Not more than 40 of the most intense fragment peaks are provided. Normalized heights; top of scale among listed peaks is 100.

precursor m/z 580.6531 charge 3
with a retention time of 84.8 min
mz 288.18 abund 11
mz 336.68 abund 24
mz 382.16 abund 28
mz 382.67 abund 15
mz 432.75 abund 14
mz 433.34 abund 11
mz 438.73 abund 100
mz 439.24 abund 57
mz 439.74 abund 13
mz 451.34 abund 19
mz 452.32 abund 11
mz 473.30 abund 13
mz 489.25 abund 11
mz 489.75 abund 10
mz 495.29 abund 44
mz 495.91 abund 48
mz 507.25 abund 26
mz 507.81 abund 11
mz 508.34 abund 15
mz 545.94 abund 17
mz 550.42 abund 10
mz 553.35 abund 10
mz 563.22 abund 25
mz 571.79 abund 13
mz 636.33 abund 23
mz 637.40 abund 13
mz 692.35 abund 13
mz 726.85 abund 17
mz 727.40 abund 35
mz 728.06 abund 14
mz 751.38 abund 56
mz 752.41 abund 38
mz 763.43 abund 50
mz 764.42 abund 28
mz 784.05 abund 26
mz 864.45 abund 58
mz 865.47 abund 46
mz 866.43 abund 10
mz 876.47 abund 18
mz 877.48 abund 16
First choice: [TMTpro]-GIGC[Carbamidomethyl]AILDYNALR 99%
Precursor mass error: +0.8 ppm | Matched intensity: 45% | Backbone bonds with an ion: 7 of 12 | Taxon: Streptomyces formicae | Precursor neutral mass: 1738.937 Da
Peaks accounted for:
m/z 288.18: y2
m/z 432.75: y7²⁺
m/z 438.73: b6²⁺
m/z 473.30: y4
m/z 489.25: y8²⁺
m/z 495.29: b7²⁺
m/z 636.33: y5
m/z 692.35: b4
m/z 726.85: b11²⁺
m/z 751.38: y6
m/z 763.43: b5
m/z 764.42: b5 13C
m/z 864.45: y7
m/z 876.47: b6

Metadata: Sample from Streptomyces formicae. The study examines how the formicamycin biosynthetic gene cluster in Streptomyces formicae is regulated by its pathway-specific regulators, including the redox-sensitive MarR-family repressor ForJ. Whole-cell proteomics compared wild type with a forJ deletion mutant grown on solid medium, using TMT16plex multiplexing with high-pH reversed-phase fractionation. Sample conditions: material: whole-cell biomass; medium: SFM agar; time: 5 days growth. Cleaved with trypsin. Spectra were acquired by CID fragmentation; the instrument was Orbitrap Eclipse. Low-resolution MS/MS; allow 0.5 m/z on fragment masses.